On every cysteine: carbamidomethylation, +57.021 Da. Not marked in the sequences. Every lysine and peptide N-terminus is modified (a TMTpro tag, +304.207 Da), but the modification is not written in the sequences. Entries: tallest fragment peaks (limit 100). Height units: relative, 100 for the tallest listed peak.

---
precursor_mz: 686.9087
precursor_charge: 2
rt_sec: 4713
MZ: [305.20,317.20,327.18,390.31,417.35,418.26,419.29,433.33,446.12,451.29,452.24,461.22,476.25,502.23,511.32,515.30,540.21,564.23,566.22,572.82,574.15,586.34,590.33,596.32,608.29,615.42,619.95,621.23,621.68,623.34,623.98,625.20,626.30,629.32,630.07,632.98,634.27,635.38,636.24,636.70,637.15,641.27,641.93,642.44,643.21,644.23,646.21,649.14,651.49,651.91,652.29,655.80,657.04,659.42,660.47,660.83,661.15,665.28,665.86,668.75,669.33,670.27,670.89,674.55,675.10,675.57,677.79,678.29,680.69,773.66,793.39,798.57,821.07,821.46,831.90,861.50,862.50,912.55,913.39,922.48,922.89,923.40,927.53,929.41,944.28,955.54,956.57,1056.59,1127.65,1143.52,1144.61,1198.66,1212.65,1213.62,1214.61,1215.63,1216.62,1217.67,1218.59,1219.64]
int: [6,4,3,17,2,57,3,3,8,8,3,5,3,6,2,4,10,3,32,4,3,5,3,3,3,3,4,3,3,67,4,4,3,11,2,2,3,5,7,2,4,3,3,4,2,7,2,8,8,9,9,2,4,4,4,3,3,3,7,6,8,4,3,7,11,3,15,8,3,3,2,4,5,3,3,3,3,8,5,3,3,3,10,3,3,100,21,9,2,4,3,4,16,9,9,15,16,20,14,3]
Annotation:
m/z 317.20: y3
m/z 390.31: a1
m/z 418.26: b1
m/z 419.29: b1 M+1
m/z 446.12: y4
m/z 515.30: b2
m/z 586.34: b3
m/z 677.79: precursor-H2O++
m/z 798.57: b5
m/z 927.53: b6
m/z 955.54: y9
m/z 956.57: y9 M+1
m/z 1056.59: b7
m/z 1127.65: b8
m/z 1198.66: b9
Candidates, best first:
* IPAVIEEAAR, 0.98
Calculated monoisotopic mass: 1371.8047 Da; Precursor mass error: -1.3 ppm; Cleavages seen: 8 of 9; Taxon: Streptomyces formicae; Observed mass: 1371.803 Da

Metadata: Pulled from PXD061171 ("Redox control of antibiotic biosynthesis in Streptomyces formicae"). Sample: Streptomyces formicae. Sample details: material: whole-cell biomass; medium: SFM agar; time: 5 days growth. The protease used was trypsin. Spectra were recorded on Orbitrap Eclipse using CID fragmentation. Fragment m/z values are accurate only to about 0.5.